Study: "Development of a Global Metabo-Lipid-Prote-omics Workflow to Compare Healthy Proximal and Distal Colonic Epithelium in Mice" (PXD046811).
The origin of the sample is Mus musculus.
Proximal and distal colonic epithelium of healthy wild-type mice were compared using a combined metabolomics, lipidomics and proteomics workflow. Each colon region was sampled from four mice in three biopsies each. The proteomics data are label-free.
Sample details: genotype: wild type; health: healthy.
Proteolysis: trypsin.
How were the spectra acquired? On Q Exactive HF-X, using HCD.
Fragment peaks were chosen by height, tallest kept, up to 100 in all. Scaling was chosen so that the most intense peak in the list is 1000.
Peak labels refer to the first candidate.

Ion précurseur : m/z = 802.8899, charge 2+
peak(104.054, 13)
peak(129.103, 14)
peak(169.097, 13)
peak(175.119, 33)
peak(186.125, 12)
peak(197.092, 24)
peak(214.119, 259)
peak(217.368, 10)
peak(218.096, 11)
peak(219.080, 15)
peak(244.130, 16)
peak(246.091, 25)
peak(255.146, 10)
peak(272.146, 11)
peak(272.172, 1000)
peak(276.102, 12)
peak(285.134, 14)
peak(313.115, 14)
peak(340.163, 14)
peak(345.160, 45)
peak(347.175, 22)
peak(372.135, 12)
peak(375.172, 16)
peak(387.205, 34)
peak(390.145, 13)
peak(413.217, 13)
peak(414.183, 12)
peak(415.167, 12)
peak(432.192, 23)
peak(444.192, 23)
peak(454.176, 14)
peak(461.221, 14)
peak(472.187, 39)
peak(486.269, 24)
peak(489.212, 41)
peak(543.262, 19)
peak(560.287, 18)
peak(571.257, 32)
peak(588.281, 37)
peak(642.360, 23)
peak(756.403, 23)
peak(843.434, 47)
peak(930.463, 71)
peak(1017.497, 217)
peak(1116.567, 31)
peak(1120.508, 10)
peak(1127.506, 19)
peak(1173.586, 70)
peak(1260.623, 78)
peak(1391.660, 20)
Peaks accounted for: 175.119 [y1 +R] | 272.172 [y2 +P] | 486.269 [y4 +VD] | 642.360 [y6 +GV] | 756.403 [y7 +N] | 843.434 [y8 +S] | 930.463 [y9 +S] | 1017.497 [y10 +S] | 1116.567 [y11 +V] | 1173.586 [y12 +G] | 1260.623 [y13 +S] | 1391.660 [y14 +M] | 214.119 [b2 +VN] | 345.160 [b3 +M] | 432.192 [b4 +S] | 489.212 [b5 +G] | 588.281 [b6 +V] | 255.146 [y2-NH3] | 413.217 [y8-H2O²⁺] | 197.092 [b2-NH3] | 414.183 [b4-H2O] | 415.167 [b4-NH3] | 472.187 [b5-NH3] | 571.257 [b6-NH3] | 186.125 [a2] | 461.221 [a5] | 560.287 [a6] | 218.096 [internal-NM-CO] | 219.080 [internal-MS] | 244.130 [internal-SGV] | 246.091 [internal-NM] | 276.102 [internal-MSG] | 375.172 [internal-MSGV] | 390.145 [internal-NMSG] | 104.054 [imm. M]
Top candidate: VNMSGVSSSNGVVDPR, 99%
PTMs: none
Elemental formula: C64H109N21O25S
Calculated mass: 1603.7624 Da
Mass error: +1.8 ppm
Intensity explained: 91%
Backbone bonds with an ion: 12 of 15
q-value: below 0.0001
Precursor neutral mass: 1603.765 Da